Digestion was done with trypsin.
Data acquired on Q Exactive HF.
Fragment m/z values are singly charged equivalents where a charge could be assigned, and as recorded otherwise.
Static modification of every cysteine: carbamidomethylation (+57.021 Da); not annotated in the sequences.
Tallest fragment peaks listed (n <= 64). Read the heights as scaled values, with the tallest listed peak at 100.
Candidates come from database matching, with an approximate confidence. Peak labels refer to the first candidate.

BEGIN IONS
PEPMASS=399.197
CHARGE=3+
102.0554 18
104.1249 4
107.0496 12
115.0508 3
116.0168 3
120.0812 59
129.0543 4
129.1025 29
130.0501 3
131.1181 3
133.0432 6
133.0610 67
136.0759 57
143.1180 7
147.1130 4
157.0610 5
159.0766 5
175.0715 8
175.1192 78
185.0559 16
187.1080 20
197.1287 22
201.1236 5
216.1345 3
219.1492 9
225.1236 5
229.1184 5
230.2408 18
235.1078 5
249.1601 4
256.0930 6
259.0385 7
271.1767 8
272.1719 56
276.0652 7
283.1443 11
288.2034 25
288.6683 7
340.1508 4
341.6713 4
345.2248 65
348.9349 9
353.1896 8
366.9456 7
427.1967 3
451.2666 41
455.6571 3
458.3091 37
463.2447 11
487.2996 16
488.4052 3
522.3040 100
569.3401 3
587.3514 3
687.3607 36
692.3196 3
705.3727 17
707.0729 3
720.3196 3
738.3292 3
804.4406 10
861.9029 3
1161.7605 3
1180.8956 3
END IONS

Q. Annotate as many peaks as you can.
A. 175.12 -> y1+, 463.24 -> y3+, 288.67 -> y4++, 705.37 -> y5+, 353.19 -> y5++, 804.44 -> y6+, 687.36 -> y5-H2O+, 102.06 -> a1+, 120.08 -> F immonium, 133.04 -> C(cam) immonium

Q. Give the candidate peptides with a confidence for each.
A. EDFVEICKR
Certainty: 98%

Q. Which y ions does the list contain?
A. y1, y3, y4, y5 and y6.

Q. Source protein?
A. Multiple myeloma tumor-associated protein 2 homolog (Mmtag2, Q99LX5), residues 97 to 105.